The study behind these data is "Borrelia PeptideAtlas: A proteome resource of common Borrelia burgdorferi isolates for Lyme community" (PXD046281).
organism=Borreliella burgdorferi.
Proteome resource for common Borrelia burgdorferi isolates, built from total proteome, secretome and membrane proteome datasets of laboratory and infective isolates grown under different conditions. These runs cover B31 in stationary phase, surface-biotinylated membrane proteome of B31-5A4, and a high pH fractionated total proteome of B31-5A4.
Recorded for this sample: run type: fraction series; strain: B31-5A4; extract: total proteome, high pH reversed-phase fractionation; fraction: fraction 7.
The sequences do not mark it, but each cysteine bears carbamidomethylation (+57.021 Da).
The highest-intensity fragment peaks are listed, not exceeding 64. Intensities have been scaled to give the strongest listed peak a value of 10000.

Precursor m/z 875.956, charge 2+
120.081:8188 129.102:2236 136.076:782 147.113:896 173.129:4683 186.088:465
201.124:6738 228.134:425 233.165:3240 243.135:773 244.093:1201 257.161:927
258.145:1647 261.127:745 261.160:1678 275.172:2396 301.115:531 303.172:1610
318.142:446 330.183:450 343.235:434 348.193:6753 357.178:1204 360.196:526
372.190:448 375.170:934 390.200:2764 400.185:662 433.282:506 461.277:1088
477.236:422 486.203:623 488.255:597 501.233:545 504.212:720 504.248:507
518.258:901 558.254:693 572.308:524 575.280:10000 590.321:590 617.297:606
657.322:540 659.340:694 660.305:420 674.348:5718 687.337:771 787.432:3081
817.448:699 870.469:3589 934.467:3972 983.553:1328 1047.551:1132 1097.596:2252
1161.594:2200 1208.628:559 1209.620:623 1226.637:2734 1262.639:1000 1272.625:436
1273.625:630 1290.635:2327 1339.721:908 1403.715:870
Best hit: SLFIENIM[Oxidation]IVGQDQK (secure, 99%)
Modifications: oxidation on M8
Formula: C77H127N19O25S
Calculated monoisotopic mass: 1749.8971 Da
Matched intensity: 92%
Residues the ladder does not order: S1-L2
Interpreted peaks:
- 575.280: y5
- 120.081: imm F
- 348.193: b3
- 201.124: b2
- 674.348: y6
- 173.129: a2
- 934.467: y8
- 870.469: y8-CH4SO
- 233.165: int(LF-CO)
- 787.432: y7
- 390.200: y3
- 1226.637: y11-CH4SO
- 275.172: y2
- 1290.635: y11
- 1097.596: y10-CH4SO
- 129.102: y1-H2O
- 1161.594: y10
- 261.160: int(LF)
- 258.145: y2-NH3
- 983.553: y9-CH4SO
- 357.178: int(IEN)
- 244.093: int(EN)
- 1047.551: y9
- 461.277: b4
- 375.170: int(NIM[Oxidation])
- 257.161: y2-H2O
- 1339.721: y12-CH4SO
- 518.258: y4
- 147.113: y1
- 1403.715: y12
- 243.135: int(IE)
- 687.337: b6-NH3
- 261.127: int(IM[Oxidation])
- 504.212: int(ENIM[Oxidation])
- 817.448: b7
- 558.254: y5-NH3
- 400.185: int(VGQD)
- 1273.625: y11-H2O M+1
- 488.255: int(NIM[Oxidation]I)
- 590.321: b5
- 501.233: y4-NH3
- 657.322: y6-NH3
- 301.115: int(GQD)
- 360.196: int(M[Oxidation]IV)
- 572.308: b5-H2O
- 504.248: int(FIEN)
- 433.282: a4
- 186.088: int(GQ)
- 330.183: b3-H2O
- 372.190: y3-H2O
- 1272.625: y11-H2O
- 228.134: int(NI)